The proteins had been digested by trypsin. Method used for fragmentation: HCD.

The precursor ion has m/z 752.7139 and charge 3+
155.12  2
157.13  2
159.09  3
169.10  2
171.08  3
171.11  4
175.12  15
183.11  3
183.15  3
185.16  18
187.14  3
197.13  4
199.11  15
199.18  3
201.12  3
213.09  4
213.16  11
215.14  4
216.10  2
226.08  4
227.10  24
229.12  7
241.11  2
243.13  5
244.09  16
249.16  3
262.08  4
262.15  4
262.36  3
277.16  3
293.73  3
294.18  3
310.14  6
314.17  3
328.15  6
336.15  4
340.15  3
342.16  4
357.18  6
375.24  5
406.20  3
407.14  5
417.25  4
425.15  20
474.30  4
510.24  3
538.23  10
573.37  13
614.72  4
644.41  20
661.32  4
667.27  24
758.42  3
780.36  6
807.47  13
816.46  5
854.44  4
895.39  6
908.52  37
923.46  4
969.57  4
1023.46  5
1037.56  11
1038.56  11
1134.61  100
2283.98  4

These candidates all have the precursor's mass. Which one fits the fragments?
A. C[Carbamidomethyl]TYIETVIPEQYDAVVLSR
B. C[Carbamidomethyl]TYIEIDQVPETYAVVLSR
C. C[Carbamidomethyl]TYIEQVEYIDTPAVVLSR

(B)
The b and y ions that match come to 10 for A, 16 for B and 11 for C.

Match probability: 0.99
Identified fragments: 1134.61 = y10 | 908.52 = y8 | 227.10 = internal PE | 667.27 = b5 | 644.41 = y6 | 425.15 = b3 | 185.16 = internal VL-CO | 244.09 = internal DQ | 175.12 = y1 | 199.11 = internal PE-CO | 573.37 = y5 | 807.47 = y7 | 1038.56 = y9 isotope | 1037.56 = y9 | 213.16 = internal VL | 538.23 = b4 | 229.12 = internal ID | 328.15 = internal PET | 310.14 = internal PET-H2O | 780.36 = b6 | 357.18 = internal IDQ | 895.39 = b7 | 407.14 = b3-H2O | 375.24 = y3 | 243.13 = internal IE | 262.08 = b2 | 215.14 = internal IE-CO | 262.15 = y2 | 474.30 = y4 | 171.11 = internal AV | 661.32 = internal PETYAV | 197.13 = internal VP | 336.15 = internal TYA | 183.11 = internal LS-H2O | 277.16 = internal YI | 510.24 = a4 | 201.12 = internal LS | 249.16 = internal YI-CO | 216.10 = internal DQ-CO